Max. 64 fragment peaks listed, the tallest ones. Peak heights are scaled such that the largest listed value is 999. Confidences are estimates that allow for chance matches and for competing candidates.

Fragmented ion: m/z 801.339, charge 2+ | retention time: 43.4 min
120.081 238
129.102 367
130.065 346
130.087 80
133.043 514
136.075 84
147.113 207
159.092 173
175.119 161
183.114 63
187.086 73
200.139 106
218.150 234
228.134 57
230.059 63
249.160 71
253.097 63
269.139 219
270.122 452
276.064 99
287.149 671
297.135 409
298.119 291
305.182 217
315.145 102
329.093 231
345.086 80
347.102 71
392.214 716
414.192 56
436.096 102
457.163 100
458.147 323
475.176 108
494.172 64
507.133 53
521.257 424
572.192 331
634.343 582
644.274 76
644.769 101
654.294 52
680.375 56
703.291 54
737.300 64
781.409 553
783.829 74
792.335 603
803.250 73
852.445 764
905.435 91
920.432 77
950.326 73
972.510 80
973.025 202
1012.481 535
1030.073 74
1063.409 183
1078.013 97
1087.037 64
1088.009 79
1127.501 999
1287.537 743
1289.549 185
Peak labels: 147.113 -> y1 | 218.150 -> y2 | 305.182 -> y3 | 392.214 -> y4 | 521.257 -> y5 | 634.343 -> y6 | 781.409 -> y7 | 852.445 -> y8 | 1012.481 -> y9 | 1127.501 -> y10 | 1287.537 -> y11 | 644.274 -> y11++ | 315.145 -> b2 | 475.176 -> b3 | 129.102 -> y1-H2O | 130.087 -> y1-NH3 | 200.139 -> y2-H2O | 297.135 -> b2-H2O | 298.119 -> b2-NH3 | 457.163 -> b3-H2O | 458.147 -> b3-NH3 | 572.192 -> b4-H2O | 950.326 -> b7-H2O | 1063.409 -> b8-H2O | 287.149 -> a2 | 792.335 -> parent-H2O++ | 276.064 -> internal C[Carbamidomethyl]N[Deamidated] | 347.102 -> internal N[Deamidated]C[Carbamidomethyl]A | 436.096 -> internal C[Carbamidomethyl]N[Deamidated]C[Carbamidomethyl] | 494.172 -> internal N[Deamidated]C[Carbamidomethyl]AF | 507.133 -> internal C[Carbamidomethyl]N[Deamidated]C[Carbamidomethyl]A | 120.081 -> imm(F) | 133.043 -> imm(C(cam)) | 159.092 -> imm(W)
Peptide candidates: {"QWC[Carbamidomethyl]N[Deamidated]C[Carbamidomethyl]AFLESSAK": "99%"}
Chemical formula: C68H100N18O23S2
Monoisotopic mass: 1600.6650 Da
Bonds covered: 11 of 12
Taxon: Homo sapiens

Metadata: Sample origin: Homo sapiens. The digesting enzyme was trypsin. Fragmentation used: HCD.